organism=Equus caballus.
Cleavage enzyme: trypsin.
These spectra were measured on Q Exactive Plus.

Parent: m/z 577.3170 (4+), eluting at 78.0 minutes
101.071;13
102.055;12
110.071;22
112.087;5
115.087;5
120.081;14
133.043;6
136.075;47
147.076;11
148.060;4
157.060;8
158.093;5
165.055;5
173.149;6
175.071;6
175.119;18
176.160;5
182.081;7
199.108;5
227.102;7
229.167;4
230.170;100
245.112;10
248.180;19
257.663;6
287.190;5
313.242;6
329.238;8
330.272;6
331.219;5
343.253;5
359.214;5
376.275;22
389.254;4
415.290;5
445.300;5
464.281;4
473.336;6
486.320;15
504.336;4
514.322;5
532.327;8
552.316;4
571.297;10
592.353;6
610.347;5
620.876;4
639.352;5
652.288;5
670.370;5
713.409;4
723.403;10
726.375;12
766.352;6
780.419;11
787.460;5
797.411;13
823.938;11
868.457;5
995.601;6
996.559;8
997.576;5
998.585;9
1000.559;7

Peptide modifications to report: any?
Yes, it has a TMT 6/10/11-plex tag on K3 and a TMT 6/10/11-plex tag on K8.

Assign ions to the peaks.
230.170 tag ion, 136.075 imm. Y, 175.119 y1, 797.411 y7, 101.071 imm. Q, 726.375 y6, 780.419 y12++, 147.076 a2, 823.938 y13++, 723.403 y11++, 532.327 b3, 157.060 b2-H2O, 175.071 b2, 257.663 b3-H2O++, 868.457 y8, 112.087 imm. R-NH3, 158.093 y1-NH3, 514.322 b3-H2O, 639.352 y5, 504.336 a3, 552.316 y4, 389.254 y3

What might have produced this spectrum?
SSK(tmt)QSNGK(tmt)YAASSYLTR
Est. probability: 0.99
Next best: none

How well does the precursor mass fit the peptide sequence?
The theoretical value, m/z 577.3181, yields a relative error of -1.9 ppm.

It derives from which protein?
Immmunoglobulin lambda light chain variable region (IGL, A0A0A1E6N5), residues 189 to 205 (not unique: other genes encoding it, 2).

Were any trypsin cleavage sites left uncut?
The peptide has 2, after K3 and K8.